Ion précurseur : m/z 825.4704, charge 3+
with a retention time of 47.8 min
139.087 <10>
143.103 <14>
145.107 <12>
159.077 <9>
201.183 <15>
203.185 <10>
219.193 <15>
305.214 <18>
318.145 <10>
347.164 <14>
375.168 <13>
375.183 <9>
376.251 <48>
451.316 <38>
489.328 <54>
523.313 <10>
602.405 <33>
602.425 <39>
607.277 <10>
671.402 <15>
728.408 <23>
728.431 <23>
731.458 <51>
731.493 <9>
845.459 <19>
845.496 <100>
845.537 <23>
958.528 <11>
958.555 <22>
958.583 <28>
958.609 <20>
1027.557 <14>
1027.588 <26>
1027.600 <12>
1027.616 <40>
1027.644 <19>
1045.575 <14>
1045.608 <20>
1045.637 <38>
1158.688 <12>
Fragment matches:
y1	451.316
y3	671.402
y4	728.431
b1	376.251
b2	489.328
b3	602.425
b4	731.458
b5	845.496
b6	958.583
b7	1045.608
b8	1158.688
b7-H2O	1027.616
GT internal	159.077
PGGY internal	375.168
intact tag	305.214
Match: (itraq8)-ALLENISIGTFSVPGGYK(itraq8)
Reliability: 0.99
Modified residues: an iTRAQ 8-plex tag on the N-terminus and an iTRAQ 8-plex tag on K18; Monoisotopic mass: 2473.4042 Da; Mass error: -6.0 ppm; Share of listed intensity explained: 55%; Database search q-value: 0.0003; Stretches of unproven order: G9-P14, G16-Y17

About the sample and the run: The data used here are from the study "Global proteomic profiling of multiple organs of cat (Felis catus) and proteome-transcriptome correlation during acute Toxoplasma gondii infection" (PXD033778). Sample species: Felis catus. The sample: time: 7 days post-infection. The digesting enzyme was trypsin. The instrument was TripleTOF 5600.